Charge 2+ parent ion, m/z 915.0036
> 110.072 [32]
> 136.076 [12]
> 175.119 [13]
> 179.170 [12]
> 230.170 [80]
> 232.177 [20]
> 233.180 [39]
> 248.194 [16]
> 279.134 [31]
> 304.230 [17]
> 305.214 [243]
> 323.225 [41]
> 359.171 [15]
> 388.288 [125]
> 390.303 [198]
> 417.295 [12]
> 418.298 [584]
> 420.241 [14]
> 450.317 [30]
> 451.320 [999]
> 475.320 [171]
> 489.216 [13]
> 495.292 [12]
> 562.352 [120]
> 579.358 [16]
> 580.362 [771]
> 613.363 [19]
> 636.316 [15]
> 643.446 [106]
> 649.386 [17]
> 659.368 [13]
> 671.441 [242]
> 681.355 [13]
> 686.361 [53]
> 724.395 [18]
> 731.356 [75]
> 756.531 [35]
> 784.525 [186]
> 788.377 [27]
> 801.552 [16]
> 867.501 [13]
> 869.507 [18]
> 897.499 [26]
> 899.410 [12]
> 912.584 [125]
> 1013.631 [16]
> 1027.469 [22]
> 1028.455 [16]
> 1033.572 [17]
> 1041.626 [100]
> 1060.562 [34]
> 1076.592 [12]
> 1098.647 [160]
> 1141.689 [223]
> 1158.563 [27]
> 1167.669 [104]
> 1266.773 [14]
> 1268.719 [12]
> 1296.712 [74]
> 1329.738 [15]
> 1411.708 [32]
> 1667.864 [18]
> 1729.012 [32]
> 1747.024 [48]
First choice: [TMTpro]-IGPVLQEGC[Trioxidation]EK[TMTpro]
ID confidence: 90%
Chemical formula: C66[13C]14H135N15[15N]4O26S | Calculated monoisotopic mass: 1827.9897 Da | Precursor mass error: +1.6 ppm | Taxon: Python bivittatus | Order taken from the database: P3-V4
Fragment ions: 451.320 is y1 | 580.362 is y2 | 418.298 is b1 | 305.214 is whole tag | 671.441 is b4 | 390.303 is a1 | 784.525 is b5 | 475.320 is b2 | 1098.647 is b8 | 912.584 is b6 | 562.352 is y2-H2O | 643.446 is a4 | 1041.626 is b7 | 731.356 is y3 | 756.531 is a5 | 1411.708 is y10 | 1158.563 is y7 | 788.377 is y4 | 1027.469 is y6-H2O | 1028.455 is y6-NH3 | 1013.631 is a7 | 899.410 is y5-H2O

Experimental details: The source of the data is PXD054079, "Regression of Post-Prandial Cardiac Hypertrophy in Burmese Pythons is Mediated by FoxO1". Sampled organism(s): Python bivittatus. Conditions of this sample: material: heart ventricle tissue; mixed: pooled feeding timepoints (TMT multiplex). For digestion, trypsin was used. Run on Q Exactive HF-X. The peak lists were processed by MaxQuant, which moves fragments of known charge to their 1+ m/z.